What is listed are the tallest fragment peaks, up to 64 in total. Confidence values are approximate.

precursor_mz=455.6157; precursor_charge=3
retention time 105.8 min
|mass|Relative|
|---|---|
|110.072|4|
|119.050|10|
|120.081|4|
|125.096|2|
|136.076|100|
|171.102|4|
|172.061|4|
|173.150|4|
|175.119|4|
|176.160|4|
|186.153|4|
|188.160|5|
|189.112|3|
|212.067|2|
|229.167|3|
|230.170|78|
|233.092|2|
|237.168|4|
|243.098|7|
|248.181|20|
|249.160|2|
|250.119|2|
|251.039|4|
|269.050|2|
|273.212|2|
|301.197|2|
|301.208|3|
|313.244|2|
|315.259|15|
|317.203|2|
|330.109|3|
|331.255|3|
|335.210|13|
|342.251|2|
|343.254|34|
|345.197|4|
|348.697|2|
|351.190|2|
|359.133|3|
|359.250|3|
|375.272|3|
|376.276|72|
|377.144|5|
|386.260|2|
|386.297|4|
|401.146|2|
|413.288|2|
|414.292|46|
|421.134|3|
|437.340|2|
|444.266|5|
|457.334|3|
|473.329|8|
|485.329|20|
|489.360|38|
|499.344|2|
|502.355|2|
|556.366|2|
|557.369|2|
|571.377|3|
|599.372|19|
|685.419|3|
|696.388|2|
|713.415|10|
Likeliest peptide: [TMT6plex]-IAANNYLK[TMT6plex]
Est. probability: 0.99
Elemental formula: C57[13C]8H107N13[15N]2O16 | Monoisotopic mass: 1363.8229 Da | Mass error: +1.7 ppm | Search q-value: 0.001 | Observed mass: 1363.825 Da
Marked peaks:
136.076,immonium Y
230.170,cleaved tag
315.259,a1
343.254,b1
359.250,y1-NH3
376.276,y1
386.297,a2
414.292,b2
457.334,a3
485.329,b3
489.360,y2
571.377,a4
599.372,b4
685.419,a5
696.388,b5-NH3
713.415,b5

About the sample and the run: The sample comes from Emiliania huxleyi. The protease used was trypsin. MS instrument: Q Exactive HF | fragmentation: HCD.